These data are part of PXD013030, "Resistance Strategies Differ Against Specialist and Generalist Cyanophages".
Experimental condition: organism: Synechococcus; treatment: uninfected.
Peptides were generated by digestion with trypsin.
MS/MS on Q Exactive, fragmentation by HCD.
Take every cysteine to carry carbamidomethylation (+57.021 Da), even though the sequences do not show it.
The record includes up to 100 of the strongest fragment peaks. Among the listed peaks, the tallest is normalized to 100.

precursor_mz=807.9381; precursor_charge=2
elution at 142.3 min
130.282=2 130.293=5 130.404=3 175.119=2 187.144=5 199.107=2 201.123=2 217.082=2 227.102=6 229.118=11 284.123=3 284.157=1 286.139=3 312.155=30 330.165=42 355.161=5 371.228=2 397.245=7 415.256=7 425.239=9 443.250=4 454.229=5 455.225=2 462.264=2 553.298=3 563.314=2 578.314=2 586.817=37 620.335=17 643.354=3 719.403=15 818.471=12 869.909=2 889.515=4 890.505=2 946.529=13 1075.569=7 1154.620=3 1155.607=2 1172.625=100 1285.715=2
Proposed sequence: LDTLPEGAVVGTSSLR [secure]
Calculated mass: 1613.8625 Da | Share of listed intensity explained: 91% | Backbone bonds with an ion: 12 of 15 | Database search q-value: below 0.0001 | Precursor neutral mass: 1613.862 Da | Order not shown by the fragments: L1-D2, S13-L15
Peak labels: 175.119: y1+ | 462.264: y4+ | 563.314: y5+ | 620.335: y6+ | 719.403: y7+ | 818.471: y8+ | 889.515: y9+ | 946.529: y10+ | 1075.569: y11+ | 1172.625: y12+ | 586.817: y12++ | 1285.715: y13+ | 643.354: y13++ | 229.118: b2+ | 330.165: b3+ | 443.250: b4+ | 1154.620: y12-H2O+ | 1155.607: y12-NH3+ | 312.155: b3-H2O+ | 425.239: b4-H2O+ | 201.123: a2+ | 415.256: a4+ | 199.107: PE-CO internal | 217.082: DT internal | 227.102: PE internal | 284.123: PEG internal | 355.161: PEGA internal | 454.229: PEGAV internal | 553.298: PEGAVV internal